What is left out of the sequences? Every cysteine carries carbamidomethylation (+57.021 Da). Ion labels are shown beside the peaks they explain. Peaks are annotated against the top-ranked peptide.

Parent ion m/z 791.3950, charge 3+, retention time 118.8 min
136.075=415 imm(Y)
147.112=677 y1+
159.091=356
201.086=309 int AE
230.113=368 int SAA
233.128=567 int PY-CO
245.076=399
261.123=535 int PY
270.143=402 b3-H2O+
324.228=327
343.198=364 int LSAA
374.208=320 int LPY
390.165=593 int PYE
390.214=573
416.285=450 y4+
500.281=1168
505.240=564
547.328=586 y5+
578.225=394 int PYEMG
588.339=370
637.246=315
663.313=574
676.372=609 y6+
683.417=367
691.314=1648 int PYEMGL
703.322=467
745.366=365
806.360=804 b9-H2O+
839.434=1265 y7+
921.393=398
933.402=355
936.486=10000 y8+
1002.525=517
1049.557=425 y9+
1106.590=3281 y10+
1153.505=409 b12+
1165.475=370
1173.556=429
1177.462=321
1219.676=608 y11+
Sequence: SSLSAASGYAEEIGLPYEMGLVK
Est. probability: 0.90
Modifications: none
Elemental formula: C105H166N24O36S
Calculated monoisotopic mass: 2371.1617 Da
Cleavages seen: 9 of 22
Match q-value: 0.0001
Precursor neutral mass: 2371.163 Da
Specificity: one end was not made by the enzyme

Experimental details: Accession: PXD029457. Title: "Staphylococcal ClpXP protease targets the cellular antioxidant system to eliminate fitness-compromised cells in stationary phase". The sample was taken from Staphylococcus aureus. enzyme=trypsin. The mass spectrometer used for acquisition was Orbitrap Fusion Lumos.